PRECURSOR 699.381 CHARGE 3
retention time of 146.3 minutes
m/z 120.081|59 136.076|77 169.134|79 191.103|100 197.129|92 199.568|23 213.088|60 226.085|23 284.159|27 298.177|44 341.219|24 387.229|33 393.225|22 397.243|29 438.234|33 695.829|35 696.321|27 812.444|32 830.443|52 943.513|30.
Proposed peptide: SPVLTFAGGLPDVPVTSAPVTA
How sure: very likely
Other possibilities: none close
Modified residues: none
Calculated mass: 2095.1201 Da
Explained intensity: 71%
Protein match: Growth arrest-specific protein 6 (GAS6, Q14393)
Peptide ends: one end was not made by the enzyme
Order taken from the database: S1-V3, T5-G9, P11-A18, P19-V20, T21-A22
Assigned peaks: 120.081 immonium F, 169.134 int(PV-CO), 191.103 y2, 197.129 int(PV), 213.088 int(PD), 284.159 b3, 298.177 int(PVT), 387.229 y4, 397.243 b4, 812.444 b9-H2O, 830.443 b9, 943.513 b10

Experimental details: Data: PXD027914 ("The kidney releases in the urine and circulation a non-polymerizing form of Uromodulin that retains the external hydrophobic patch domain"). Source species: Homo sapiens. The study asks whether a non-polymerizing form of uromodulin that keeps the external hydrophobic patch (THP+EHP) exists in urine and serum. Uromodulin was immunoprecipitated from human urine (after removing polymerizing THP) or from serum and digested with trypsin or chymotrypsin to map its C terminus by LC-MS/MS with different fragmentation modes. Sample conditions: material: urine; method: Orbitrap Exploris 480, FAIMS 3 compensation voltages, 180 min gradient. The digest was prepared with trypsin. These are HCD spectra.